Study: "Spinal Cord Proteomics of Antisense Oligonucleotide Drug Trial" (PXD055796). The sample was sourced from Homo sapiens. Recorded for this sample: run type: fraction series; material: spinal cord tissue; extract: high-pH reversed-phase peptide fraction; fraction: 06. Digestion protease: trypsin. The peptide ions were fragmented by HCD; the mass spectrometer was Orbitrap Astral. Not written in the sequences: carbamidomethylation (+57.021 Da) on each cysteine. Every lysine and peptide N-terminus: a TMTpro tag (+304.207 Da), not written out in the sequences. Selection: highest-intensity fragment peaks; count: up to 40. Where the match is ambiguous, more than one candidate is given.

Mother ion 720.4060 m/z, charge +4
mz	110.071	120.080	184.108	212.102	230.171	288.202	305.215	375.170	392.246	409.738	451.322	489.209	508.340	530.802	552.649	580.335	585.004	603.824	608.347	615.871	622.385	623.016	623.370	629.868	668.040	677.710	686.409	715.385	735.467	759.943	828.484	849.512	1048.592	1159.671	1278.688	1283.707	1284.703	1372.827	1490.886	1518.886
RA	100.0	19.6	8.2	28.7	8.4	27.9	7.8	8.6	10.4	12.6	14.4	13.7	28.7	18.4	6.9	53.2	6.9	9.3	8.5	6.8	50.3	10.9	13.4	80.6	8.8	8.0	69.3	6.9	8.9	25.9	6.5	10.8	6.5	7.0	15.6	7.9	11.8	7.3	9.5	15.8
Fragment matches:
110.071  immonium H
120.080  immonium F
184.108  int. PN-CO
212.102  int. PN
305.215  tag ion
409.738  b4++
451.322  y1
489.209  int. PNYN
508.340  y2
530.802  b6++
552.649  b11+++
580.335  b7++
585.004  b12+++
603.824  y8-NH3++
622.385  y3
623.016  b13+++
629.868  b8++
686.409  b9++
715.385  b15+++
735.467  y4
759.943  b10++
828.484  b11++
849.512  y5
1159.671  b7
1490.886  a10
1518.886  b10
Call: RDLEIEVVLFHPNYNINGK, 99%
Modifications: only the fixed ones
Chemical formula: C119[13C]14H210N30[15N]4O36
Calculated mass: 2877.5998 Da
Precursor mass error: -1.7 ppm
Intensity explained: 81%
Bonds covered: 14 of 18
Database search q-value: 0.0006
Species: Homo sapiens
Precursor neutral mass: 2877.595 Da